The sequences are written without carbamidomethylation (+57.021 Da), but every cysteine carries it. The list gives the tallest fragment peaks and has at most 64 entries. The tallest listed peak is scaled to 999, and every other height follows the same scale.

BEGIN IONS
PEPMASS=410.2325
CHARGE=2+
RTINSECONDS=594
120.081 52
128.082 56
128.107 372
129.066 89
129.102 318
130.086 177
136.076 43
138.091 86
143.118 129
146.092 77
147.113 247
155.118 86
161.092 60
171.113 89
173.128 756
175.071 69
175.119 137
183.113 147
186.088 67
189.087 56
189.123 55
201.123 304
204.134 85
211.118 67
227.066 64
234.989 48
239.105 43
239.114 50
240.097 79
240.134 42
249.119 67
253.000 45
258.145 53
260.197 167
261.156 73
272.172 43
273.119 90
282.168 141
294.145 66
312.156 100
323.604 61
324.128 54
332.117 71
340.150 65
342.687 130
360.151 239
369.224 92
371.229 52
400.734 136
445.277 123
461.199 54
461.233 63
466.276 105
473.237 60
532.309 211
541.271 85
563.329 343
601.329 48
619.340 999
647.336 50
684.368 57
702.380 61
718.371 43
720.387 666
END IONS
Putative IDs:
1. VTSSGQIK 99%
Mods: none
Chemical formula: C34H62N10O13
Calculated monoisotopic mass: 818.4498 Da
Explained intensity: 57%
Species: Homo sapiens
Assigned peaks: y1 (147.11), y2 (260.20), y4 (445.28), y5 (532.31), y6 (619.34), y7 (720.39), b2 (201.12), y1-H2O (129.10), y1-NH3 (130.09), y3-NH3 (371.23), y5-NH3^2 (258.15), y6-H2O (601.33), y7-H2O (702.38), b2-H2O (183.11), a2 (173.13), internal TS-CO (161.09), internal SS (175.07), internal GQ (186.09), internal TS (189.09), internal SGQ (273.12), internal SSGQ (360.15)

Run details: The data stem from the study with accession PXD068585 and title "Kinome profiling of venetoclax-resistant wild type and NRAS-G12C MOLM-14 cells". Sample source (organism): Homo sapiens. Recorded for this sample: strain: MOLM-14; material: cells; genotype: NRAS G12C; extract: multiplexed kinase inhibitor bead enrichment. Protease: trypsin. Mass spectrometer: Q Exactive HF. Fragmentation method: HCD.